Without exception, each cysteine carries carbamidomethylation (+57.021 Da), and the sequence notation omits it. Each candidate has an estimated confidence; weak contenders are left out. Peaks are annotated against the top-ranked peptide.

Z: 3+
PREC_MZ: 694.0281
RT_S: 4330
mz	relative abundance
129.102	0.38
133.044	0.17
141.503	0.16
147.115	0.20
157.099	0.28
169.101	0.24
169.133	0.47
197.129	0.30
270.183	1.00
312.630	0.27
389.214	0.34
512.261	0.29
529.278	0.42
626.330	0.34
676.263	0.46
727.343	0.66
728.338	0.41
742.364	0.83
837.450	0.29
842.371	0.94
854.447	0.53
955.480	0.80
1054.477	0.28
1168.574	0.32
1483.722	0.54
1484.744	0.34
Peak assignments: 129.102 is a2, 147.115 is y1, 157.099 is b2, 169.133 is PV-CO internal, 197.129 is PV internal, 270.183 is b3, 389.214 is y4, 529.278 is PAFNV internal, 626.330 is PVPAFN internal, 727.343 is y8, 742.364 is y15++, 842.371 is y9, 1168.574 is y12, 1483.722 is y15
Sequence: GVIMPVPAFNVIN[Deamidated]GGSHAGNK
Conf.: 0.85
Other candidates: something unlisted, probability 0.15
PTMs: deamidation on N13
Molecular formula: C92H146N26O27S
Precursor mass error: +2.6 ppm

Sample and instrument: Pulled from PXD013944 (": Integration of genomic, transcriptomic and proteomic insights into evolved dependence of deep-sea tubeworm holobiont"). Peptides were generated by digestion with trypsin. The spectra were recorded on LTQ Orbitrap.